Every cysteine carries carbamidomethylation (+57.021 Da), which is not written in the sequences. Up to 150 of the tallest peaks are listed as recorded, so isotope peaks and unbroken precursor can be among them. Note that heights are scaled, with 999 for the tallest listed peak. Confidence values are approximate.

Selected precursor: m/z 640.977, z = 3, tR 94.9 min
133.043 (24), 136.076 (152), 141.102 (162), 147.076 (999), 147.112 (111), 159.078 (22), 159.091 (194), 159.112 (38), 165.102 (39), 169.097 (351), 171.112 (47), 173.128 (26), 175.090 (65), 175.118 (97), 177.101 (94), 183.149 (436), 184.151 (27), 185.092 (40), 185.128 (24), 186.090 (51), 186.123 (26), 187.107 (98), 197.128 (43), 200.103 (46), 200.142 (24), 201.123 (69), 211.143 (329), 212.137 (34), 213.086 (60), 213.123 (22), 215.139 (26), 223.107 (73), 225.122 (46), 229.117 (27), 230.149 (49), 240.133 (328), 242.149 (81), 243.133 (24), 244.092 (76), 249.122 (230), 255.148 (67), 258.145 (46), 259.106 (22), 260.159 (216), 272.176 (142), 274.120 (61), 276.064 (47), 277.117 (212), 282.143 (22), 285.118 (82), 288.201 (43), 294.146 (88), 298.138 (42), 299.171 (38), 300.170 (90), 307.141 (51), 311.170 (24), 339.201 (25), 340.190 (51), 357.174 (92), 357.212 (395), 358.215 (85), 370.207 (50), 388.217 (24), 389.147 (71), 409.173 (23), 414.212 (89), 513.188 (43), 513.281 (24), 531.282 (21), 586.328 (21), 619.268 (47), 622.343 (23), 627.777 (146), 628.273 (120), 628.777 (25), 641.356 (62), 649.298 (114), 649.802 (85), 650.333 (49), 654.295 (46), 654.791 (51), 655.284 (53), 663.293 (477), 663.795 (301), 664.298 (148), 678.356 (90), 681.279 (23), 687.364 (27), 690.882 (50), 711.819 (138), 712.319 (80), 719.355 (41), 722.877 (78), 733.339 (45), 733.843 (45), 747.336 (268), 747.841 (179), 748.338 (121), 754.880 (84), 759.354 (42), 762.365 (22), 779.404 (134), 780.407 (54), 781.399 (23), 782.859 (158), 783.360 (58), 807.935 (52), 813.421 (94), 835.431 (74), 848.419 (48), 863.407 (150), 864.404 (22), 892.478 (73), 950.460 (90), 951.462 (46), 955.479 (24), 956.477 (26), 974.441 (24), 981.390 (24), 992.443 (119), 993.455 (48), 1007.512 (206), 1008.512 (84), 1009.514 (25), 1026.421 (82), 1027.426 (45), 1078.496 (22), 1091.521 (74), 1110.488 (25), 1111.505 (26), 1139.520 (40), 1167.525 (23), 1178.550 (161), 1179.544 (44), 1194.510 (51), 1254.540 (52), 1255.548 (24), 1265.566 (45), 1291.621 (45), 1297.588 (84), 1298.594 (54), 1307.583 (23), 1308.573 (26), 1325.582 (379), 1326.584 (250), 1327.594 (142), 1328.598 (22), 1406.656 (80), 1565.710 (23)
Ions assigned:
147.076  y(1)
260.159  y(2)
357.212  y(3)
300.170  b(2)
414.212  b(3)
513.281  b(4)
650.333  b(5)
950.460  b(7)
1110.488  b(8)
1254.540  b(10)
627.777  b(10)²⁺
1325.582  b(11)
663.293  b(11)²⁺
711.819  b(12)²⁺
747.336  b(13)²⁺
782.859  b(14)²⁺
242.149  y(2)-H2O
243.133  y(2)-NH3
339.201  y(3)-H2O
619.268  b(10)-NH3²⁺
654.295  b(11)-H2O²⁺
272.176  a(2)
622.343  a(5)
1297.588  a(11)
240.133  int. APA
311.170  int. APAA
133.043  imm. C(cam)
136.076  imm. Y
159.091  imm. W
358.215  y(3) iso1
628.273  b(10)²⁺ iso1
628.777  b(10)²⁺ iso2
654.791  b(11)-H2O²⁺ iso1
663.795  b(11)²⁺ iso1
664.298  b(11)²⁺ iso2
712.319  b(12)²⁺ iso1
747.841  b(13)²⁺ iso1
748.338  b(13)²⁺ iso2
783.360  b(14)²⁺ iso1
951.462  b(7) iso1
1255.548  b(10) iso1
1298.594  a(11) iso1
1326.584  b(11) iso1
1327.594  b(11) iso2
1328.598  b(11) iso3
ID: WLNVHYHCSGAPAAPLQ
How sure: high, 99%
Chemical formula: C87H125N25O23S
Bonds covered: 13 of 16
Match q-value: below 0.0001
Protein: Calcium/calmodulin-dependent protein kinase type II subunit gamma (Camk2g, Q923T9)
Position in protein: 513-529
Organism: Mus musculus
Residues whose order the peaks leave open: W1-L2, Y6-H7, S9-G10

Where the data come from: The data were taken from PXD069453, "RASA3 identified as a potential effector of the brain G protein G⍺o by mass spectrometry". Organism of origin: Mus musculus. The sample: material: whole brain lysate immunoprecipitate; treatment: anti-Gαo IP, GTPγS; dose: 100 µM nucleotide; extract: gel plug in-gel tryptic digest. The protein sample was treated with trypsin for digestion. Analysis was carried out on Q Exactive Plus.